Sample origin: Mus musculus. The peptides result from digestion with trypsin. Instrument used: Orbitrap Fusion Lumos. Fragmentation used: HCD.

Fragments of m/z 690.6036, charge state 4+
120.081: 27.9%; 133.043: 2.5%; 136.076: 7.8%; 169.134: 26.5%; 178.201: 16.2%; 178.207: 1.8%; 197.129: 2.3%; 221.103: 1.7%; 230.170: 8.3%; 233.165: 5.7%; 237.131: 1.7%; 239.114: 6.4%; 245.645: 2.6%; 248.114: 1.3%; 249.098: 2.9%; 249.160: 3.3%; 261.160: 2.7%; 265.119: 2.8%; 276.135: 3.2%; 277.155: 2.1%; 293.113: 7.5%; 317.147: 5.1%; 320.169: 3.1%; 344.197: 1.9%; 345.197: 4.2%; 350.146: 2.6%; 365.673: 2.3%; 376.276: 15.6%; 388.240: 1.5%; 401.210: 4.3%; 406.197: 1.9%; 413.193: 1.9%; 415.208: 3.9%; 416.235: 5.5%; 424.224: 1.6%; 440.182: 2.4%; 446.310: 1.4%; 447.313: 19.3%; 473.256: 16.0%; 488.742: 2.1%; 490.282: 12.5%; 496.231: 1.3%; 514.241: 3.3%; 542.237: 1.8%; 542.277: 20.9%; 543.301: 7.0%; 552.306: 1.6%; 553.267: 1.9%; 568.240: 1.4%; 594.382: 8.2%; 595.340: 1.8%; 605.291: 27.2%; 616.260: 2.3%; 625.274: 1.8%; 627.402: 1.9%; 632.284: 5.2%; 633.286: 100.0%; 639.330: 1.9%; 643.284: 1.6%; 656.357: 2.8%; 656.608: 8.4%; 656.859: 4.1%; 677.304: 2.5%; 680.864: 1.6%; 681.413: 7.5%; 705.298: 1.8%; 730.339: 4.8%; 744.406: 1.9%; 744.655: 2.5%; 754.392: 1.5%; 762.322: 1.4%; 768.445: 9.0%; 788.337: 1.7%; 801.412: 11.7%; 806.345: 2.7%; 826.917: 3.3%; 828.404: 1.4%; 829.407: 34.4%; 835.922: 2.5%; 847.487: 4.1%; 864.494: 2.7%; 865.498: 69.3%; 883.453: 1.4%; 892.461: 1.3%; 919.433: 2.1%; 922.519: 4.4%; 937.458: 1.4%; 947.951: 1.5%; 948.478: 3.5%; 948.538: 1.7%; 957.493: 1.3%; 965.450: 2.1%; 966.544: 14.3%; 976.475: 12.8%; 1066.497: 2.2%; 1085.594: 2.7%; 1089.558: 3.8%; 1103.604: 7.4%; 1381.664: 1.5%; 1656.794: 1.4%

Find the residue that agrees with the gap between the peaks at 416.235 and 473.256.
The interval measures 57.021 and matches glycine (G), residue mass 57.021.

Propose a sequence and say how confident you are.
[+229.1629]-DAGC[+57.0215]PVFLYEFQHTPSSFAK[+229.1629]
Certainty: very strong

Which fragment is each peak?
376.28  y1
447.31  y2
594.38  y3
681.41  y4
768.45  y5
865.50  y6
966.54  y7
1103.60  y8
552.31  y8 2+
754.39  y11 2+
835.92  y12 2+
892.46  y13 2+
345.20  b1
416.24  b2
473.26  b3
633.29  b4
730.34  b5
829.41  b6
976.48  b7
1089.56  b8
1381.66  b10
1656.79  b12
947.95  b14 2+
847.49  y6-H2O
948.54  y7-H2O
1085.59  y8-H2O
543.30  y8-H2O 2+
680.86  y10-H2O 2+
826.92  y12-H2O 2+
883.45  y13-H2O 2+
957.49  y14-NH3 2+
388.24  a2
605.29  a4
801.41  a6
948.48  a7
169.13  PV-CO internal
197.13  PV internal
221.10  HT-H2O internal
233.17  FL-CO internal
239.11  HT internal
249.16  LY-CO internal
261.16  FL internal
265.12  YE-CO internal
276.14  FQ internal
277.16  LY internal
293.11  YE internal
344.20  PVF internal
406.20  LYE internal
413.19  FQH internal
424.22  FLY internal
440.18  YEF internal
514.24  FQHT internal
542.24  EFQH internal
553.27  FLYE internal
568.24  YEFQ internal
120.08  imm. F
133.04  imm. C(cam)
136.08  imm. Y
230.17  intact tag

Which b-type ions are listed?
b1, b2, b3, b4, b5, b6, b7, b8, b10, b12 and b14.

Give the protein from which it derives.
Carboxylesterase 3A (Ces3a, Q63880), residues 431 to 450; it is shared, with other genes numbering 1.